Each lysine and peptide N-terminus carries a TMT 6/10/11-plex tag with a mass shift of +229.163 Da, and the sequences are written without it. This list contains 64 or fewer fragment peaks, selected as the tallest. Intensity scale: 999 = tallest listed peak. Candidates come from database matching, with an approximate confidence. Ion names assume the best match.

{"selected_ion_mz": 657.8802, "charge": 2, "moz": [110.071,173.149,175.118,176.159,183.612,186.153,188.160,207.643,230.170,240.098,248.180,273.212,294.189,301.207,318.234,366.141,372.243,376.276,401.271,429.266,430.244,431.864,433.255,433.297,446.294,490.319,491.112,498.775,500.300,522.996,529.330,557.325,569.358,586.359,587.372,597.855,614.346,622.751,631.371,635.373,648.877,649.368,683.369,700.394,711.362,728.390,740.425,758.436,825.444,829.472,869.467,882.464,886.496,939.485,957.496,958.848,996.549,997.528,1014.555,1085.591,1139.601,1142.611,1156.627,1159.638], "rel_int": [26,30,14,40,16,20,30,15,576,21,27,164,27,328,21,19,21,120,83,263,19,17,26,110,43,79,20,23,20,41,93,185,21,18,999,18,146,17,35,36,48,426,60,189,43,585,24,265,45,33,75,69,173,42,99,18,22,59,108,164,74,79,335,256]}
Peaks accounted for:
y1 +K 376.276
y2 +G 433.297
y3 +G 490.319
y4 +P 587.372
y4++ 294.189
y6 +GN 758.436
y7 +Q 886.496
y8 +Q 1014.555
b1 +A 301.207
b2 +Q 429.266
b3 +Q 557.325
b4 +G 614.346
b5 +N 728.390
b6 +P 825.444
b7 +G 882.464
b8 +G 939.485
y4-H2O 569.358
y7-NH3 869.467
y8-NH3 997.528
b5-NH3 711.362
a1 273.212
a2 401.271
a3 529.330
a5 700.394
p-H2O++ 648.877
p-NH3++ 649.368
intact tag 230.170
Likeliest peptide: AQQGNPGGK (high)
Monoisotopic mass: 1313.7457 Da
Intensity explained: 75%
Bond coverage: 8 of 8
Source protein: LIM domain containing preferred translocation partner in lipoma (LPP, A0A8C0NRL7)
Protein's organism: Canis lupus
Precursor neutral mass: 1313.746 Da
Order taken from the database: none

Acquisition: Sample organism: Canis lupus familiaris. Conditions of this sample: strain: MDCK-II. The protease here was trypsin. These spectra were measured on Orbitrap Fusion Lumos.